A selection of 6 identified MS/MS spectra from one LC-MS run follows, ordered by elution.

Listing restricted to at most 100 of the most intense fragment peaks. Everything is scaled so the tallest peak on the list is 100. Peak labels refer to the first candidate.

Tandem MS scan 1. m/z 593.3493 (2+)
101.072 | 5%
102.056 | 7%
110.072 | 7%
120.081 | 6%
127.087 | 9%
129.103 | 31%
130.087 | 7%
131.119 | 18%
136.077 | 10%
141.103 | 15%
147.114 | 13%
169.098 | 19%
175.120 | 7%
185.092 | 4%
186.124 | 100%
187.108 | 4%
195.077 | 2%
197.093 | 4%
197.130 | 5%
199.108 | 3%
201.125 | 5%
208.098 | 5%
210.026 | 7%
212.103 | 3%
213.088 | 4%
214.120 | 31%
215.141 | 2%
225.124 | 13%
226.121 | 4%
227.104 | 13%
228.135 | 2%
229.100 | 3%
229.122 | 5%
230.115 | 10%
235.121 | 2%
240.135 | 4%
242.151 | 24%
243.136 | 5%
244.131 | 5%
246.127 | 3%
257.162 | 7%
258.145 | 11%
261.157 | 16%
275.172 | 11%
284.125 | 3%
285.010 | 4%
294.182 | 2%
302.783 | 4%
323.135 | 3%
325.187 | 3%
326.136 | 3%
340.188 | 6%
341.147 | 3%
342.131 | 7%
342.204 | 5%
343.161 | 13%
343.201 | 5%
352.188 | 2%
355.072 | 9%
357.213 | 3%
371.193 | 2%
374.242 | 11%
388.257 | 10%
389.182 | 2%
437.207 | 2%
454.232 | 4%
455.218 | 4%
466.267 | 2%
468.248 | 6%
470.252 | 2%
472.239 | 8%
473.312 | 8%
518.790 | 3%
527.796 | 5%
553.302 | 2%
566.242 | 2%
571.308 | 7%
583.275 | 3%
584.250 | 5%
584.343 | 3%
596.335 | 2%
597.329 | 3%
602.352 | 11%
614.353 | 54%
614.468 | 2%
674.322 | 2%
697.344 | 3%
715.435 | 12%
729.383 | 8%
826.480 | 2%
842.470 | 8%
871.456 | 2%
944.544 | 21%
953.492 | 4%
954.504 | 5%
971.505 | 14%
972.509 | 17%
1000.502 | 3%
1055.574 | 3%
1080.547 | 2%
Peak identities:
- immonium Q, 101.07
- immonium E, 102.06
- y1-H2O, 129.10
- y1-NH3, 130.09
- y1, 147.11
- b2-NH3, 225.12
- b2, 242.15
- y2-NH3, 244.13
- y2, 261.16
- b3-H2O, 325.19
- internal IEV, 342.20
- b3, 343.20
- y3-NH3, 357.21
- internal QIE, 371.19
- y3, 374.24
- b4-NH3, 454.23
- internal TQIE, 472.24
- y4, 473.31
- y9-H2O++, 527.80
- b5, 584.34
- y5, 602.35
- y6, 715.44
- y8, 944.54
- y9-NH3, 1055.57
Top hit: IQTQIEVINK - near certain, 99%
Formula: C52H92N14O17
Calculated monoisotopic mass: 1184.6765 Da
Share of listed intensity explained: 27%
Measured neutral mass: 1184.684 Da

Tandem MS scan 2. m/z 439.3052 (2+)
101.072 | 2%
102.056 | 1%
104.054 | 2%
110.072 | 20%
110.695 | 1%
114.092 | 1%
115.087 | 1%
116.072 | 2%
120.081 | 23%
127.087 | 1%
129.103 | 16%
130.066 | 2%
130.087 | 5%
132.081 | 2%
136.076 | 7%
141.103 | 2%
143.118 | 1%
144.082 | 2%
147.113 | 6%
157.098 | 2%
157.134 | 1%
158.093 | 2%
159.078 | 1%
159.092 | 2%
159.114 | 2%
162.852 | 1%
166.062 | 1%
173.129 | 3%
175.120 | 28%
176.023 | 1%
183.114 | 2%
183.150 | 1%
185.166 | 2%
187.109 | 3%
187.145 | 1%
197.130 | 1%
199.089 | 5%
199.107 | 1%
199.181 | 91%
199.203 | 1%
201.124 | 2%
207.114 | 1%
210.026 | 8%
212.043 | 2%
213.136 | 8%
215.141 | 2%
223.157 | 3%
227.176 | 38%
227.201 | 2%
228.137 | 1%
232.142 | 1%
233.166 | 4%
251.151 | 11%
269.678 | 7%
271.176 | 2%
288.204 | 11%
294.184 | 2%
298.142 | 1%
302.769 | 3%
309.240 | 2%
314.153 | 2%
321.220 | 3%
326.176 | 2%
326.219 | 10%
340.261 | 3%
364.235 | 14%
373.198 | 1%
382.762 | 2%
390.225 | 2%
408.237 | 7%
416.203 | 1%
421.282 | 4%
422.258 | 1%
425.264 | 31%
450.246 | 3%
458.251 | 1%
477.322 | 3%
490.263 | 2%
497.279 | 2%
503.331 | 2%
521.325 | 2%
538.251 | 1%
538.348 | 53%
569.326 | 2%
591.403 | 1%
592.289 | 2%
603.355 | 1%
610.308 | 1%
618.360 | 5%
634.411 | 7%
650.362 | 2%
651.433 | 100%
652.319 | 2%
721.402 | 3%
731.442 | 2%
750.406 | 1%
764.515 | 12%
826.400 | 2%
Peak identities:
- immonium H, 110.07
- y1-NH3, 158.09
- y1, 175.12
- a2, 199.18
- internal LH-CO, 223.16
- b2, 227.18
- internal LH, 251.15
- y4++, 269.68
- y2-NH3, 271.18
- y2, 288.20
- y5++, 326.22
- b3, 340.26
- internal ILH, 364.24
- y6++, 382.76
- y3-NH3, 408.24
- y3, 425.26
- internal IILH, 477.32
- y4-NH3, 521.33
- y4, 538.35
- y5-NH3, 634.41
- y5, 651.43
- y6, 764.52
Top hit: LIILHLR - near certain, 99%
Formula: C42H76N12O8
Calculated monoisotopic mass: 876.5909 Da
Share of listed intensity explained: 70%
Measured neutral mass: 876.596 Da
Likely also present: GVASLFAGR [z=2] - b2 157.10, b3 228.14, y2 232.14, y4 450.25, y6 650.36, y7 721.40

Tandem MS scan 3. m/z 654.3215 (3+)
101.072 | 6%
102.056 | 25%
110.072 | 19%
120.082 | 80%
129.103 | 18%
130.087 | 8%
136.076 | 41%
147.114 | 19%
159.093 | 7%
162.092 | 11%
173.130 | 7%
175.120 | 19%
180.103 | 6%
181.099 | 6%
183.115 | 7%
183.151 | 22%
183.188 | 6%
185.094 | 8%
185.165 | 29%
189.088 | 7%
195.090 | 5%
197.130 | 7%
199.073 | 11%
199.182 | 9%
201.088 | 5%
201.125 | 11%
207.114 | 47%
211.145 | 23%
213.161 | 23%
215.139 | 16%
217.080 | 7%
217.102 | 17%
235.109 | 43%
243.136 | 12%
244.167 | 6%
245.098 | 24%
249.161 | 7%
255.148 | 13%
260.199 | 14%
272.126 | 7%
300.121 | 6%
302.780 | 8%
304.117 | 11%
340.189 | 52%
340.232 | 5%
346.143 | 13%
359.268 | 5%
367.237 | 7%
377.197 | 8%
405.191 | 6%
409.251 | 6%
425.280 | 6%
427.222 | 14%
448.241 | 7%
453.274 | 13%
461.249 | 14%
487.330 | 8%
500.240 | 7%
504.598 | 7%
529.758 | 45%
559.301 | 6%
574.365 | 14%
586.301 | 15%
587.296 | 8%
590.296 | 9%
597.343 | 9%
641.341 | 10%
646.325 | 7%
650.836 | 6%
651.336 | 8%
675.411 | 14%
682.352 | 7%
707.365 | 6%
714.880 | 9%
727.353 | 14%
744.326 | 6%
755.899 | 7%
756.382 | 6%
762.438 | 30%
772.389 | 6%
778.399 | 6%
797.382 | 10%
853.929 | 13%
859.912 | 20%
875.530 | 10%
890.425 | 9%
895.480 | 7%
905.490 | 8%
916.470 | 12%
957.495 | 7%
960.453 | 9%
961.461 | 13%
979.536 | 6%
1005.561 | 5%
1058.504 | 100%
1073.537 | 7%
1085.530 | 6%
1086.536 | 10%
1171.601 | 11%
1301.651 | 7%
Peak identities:
- immonium E, 102.06
- immonium H, 110.07
- immonium F, 120.08
- immonium Y, 136.08
- y1, 175.12
- a2, 207.11
- b2-H2O, 217.10
- b2, 235.11
- internal SES, 304.12
- internal PLE, 340.19
- b3-H2O, 346.14
- internal ESPL, 427.22
- internal PLEI, 453.27
- y5, 461.25
- y10++, 529.76
- y11++, 586.30
- y6, 590.30
- y13++, 707.37
- y7, 727.35
- y14++, 755.90
- y8, 890.43
- y9, 961.46
- y10, 1058.50
- y11, 1171.60
Top hit: FSESPLEIPAYHEGASAR - near certain, 99%
Formula: C87H129N23O29
Calculated monoisotopic mass: 1959.9327 Da
Share of listed intensity explained: 46%
Measured neutral mass: 1959.943 Da
Likely also present: VLEPM[+15.9949]PTTAEISTSGAVLK [z=3] - y1 147.11, b2 213.16, y2 260.20, y3 359.27, y5 487.33, y7 675.41, y8 762.44, y9 875.53, b10 1085.53

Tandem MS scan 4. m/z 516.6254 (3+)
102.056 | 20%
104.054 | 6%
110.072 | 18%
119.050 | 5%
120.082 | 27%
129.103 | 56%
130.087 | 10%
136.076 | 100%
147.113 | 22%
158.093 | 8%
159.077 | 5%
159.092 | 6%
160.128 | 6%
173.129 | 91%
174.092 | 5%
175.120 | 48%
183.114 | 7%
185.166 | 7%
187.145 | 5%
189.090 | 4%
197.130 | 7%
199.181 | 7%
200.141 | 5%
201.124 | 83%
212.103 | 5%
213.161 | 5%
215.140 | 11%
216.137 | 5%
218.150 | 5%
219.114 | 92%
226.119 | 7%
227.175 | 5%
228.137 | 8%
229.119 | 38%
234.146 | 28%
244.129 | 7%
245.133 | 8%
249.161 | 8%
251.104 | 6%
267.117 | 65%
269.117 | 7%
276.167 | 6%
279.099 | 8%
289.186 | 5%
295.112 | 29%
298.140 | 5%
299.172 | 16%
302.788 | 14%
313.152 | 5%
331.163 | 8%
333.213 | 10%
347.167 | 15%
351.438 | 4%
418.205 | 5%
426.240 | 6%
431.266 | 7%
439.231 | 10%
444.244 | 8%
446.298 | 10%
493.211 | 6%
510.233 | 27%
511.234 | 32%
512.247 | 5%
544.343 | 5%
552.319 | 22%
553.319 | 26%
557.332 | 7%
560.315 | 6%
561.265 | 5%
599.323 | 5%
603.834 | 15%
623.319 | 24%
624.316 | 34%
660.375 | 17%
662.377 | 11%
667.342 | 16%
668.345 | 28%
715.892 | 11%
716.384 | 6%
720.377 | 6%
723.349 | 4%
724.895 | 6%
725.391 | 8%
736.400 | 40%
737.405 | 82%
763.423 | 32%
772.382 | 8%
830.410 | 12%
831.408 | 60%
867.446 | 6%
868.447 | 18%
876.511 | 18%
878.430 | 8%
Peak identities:
- immonium E, 102.06
- y1-H2O, 129.10
- y1-NH3, 130.09
- y1, 147.11
- a2, 201.12
- y4-NH3++, 215.14
- y2-H2O, 216.14
- b2, 229.12
- y2, 234.15
- internal SDK-H2O, 313.15
- internal SDK, 331.16
- y3, 333.21
- internal ISDK, 444.24
- y4, 446.30
- y5-H2O, 557.33
- y10++, 560.32
- b11-H2O++, 599.32
- y11++, 603.83
- y12++, 660.38
- y6, 662.38
- y13-H2O++, 715.89
- y13-NH3++, 716.38
- y13++, 724.90
- y13++ isotope, 725.39
- y7, 763.42
- y8, 876.51
Top hit: VEISDKITSELVSK - near certain, 99%
Formula: C67H118N16O25
Calculated monoisotopic mass: 1546.8454 Da
Share of listed intensity explained: 27%
Measured neutral mass: 1546.854 Da
Likely also present: YMLLYGDR [z=2] - y1 175.12, b2 295.11, y3 347.17, y4 510.23, y5 623.32, y6 736.40, y7 867.45

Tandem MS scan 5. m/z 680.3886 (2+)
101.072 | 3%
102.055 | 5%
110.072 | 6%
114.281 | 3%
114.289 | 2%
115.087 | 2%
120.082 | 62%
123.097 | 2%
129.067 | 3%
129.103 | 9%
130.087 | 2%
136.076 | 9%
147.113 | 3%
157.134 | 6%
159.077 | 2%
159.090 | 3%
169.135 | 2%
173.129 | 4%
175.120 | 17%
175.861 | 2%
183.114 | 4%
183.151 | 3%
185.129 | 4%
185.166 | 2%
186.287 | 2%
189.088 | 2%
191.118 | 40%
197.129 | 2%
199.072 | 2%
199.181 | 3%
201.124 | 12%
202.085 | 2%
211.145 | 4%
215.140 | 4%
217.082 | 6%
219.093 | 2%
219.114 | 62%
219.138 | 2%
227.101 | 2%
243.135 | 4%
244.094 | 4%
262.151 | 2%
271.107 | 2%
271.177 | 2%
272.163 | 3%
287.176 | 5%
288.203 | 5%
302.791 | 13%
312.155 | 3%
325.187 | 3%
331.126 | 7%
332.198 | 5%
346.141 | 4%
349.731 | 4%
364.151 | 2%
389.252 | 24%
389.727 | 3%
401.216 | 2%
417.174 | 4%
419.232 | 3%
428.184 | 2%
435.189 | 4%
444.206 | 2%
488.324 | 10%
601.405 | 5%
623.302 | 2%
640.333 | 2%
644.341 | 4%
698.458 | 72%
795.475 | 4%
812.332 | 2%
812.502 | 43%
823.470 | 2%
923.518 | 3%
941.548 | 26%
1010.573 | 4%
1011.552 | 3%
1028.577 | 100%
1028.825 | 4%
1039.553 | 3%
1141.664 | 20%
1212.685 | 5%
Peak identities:
- immonium E, 102.06
- immonium F, 120.08
- internal AI-CO, 157.13
- internal IS-CO, 173.13
- y1, 175.12
- internal IS-H2O, 183.11
- internal PL-CO, 183.15
- internal AI, 185.13
- internal SE-CO, 189.09
- a2, 191.12
- internal TL-H2O, 197.13
- internal SE-H2O, 199.07
- internal IS, 201.12
- internal PL, 211.15
- internal TL, 215.14
- internal SE, 217.08
- b2, 219.11
- internal EN, 244.09
- y2-NH3, 271.18
- internal AIS, 272.16
- y2, 288.20
- internal NPL, 325.19
- internal SEN, 331.13
- b3, 332.20
- y6++, 349.73
- y3, 389.25
- b4-H2O, 401.22
- b4, 419.23
- y4, 488.32
- y5, 601.41
- y6, 698.46
- y7-NH3, 795.48
- y7, 812.50
- y8, 941.55
- y9-H2O, 1010.57
- y9-NH3, 1011.55
- y9, 1028.58
- y10, 1141.66
Top hit: FAISENPLVTLR - near certain, 99%
Formula: C62H102N16O18
Calculated monoisotopic mass: 1358.7558 Da
Share of listed intensity explained: 81%
Measured neutral mass: 1358.763 Da

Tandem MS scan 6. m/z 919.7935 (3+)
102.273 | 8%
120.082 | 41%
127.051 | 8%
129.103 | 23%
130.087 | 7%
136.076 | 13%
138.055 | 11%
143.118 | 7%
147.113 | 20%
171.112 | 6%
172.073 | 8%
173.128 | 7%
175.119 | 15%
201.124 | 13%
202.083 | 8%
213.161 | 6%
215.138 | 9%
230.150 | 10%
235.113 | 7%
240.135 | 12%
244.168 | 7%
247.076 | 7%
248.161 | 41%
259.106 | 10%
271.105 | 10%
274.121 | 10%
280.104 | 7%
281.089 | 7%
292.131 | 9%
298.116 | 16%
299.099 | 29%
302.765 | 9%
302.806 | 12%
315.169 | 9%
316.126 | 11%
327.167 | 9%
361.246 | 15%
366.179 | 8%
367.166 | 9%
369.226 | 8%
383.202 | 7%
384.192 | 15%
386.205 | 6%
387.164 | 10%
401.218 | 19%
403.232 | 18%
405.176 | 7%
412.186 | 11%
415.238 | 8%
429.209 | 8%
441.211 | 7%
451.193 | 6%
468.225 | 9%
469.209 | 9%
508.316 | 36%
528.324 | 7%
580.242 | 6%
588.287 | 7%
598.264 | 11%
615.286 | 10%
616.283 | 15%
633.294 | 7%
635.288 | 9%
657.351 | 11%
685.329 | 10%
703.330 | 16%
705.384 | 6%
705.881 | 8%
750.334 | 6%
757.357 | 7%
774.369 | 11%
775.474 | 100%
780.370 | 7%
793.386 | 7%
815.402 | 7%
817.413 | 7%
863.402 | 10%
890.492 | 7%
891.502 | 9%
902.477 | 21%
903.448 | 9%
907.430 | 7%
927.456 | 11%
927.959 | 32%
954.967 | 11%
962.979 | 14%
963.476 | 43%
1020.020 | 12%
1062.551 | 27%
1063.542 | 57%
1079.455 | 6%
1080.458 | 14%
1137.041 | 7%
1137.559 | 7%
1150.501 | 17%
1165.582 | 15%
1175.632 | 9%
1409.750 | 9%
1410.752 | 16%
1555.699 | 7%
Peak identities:
- immonium F, 120.08
- y1-H2O, 129.10
- y1-NH3, 130.09
- y1, 147.11
- b2, 172.07
- y2-H2O, 230.15
- y2, 248.16
- b3, 259.11
- internal GFS-H2O, 274.12
- internal GFS, 292.13
- b4-H2O, 298.12
- b4-NH3, 299.10
- internal SGLG, 315.17
- b4, 316.13
- y3, 361.25
- a5, 401.22
- b5-NH3, 412.19
- internal PGIF, 415.24
- b5, 429.21
- b6-H2O, 468.23
- b6-NH3, 469.21
- y4, 508.32
- internal PGIFI, 528.32
- b7-H2O, 615.29
- b7-NH3, 616.28
- b7, 633.29
- y13++, 705.38
- y13++ isotope, 705.88
- y7, 775.47
- b9-H2O, 815.40
- y8, 890.49
- y18++, 927.46
- y19++, 962.98
- y10, 1062.55
- y11, 1175.63
- y13, 1409.75
Top hit: GNSGLGFSIAGGTDNPHIGDDPGIFITK - near certain, 99%
Formula: C121H185N33O41
Calculated monoisotopic mass: 2756.3406 Da
Share of listed intensity explained: 46%
Measured neutral mass: 2756.359 Da

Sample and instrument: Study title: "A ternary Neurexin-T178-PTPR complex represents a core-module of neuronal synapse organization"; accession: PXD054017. Species listed for the study: Mus musculus and Rattus norvegicus. The proteins underwent trypsin digestion. Fragmentation method: HCD.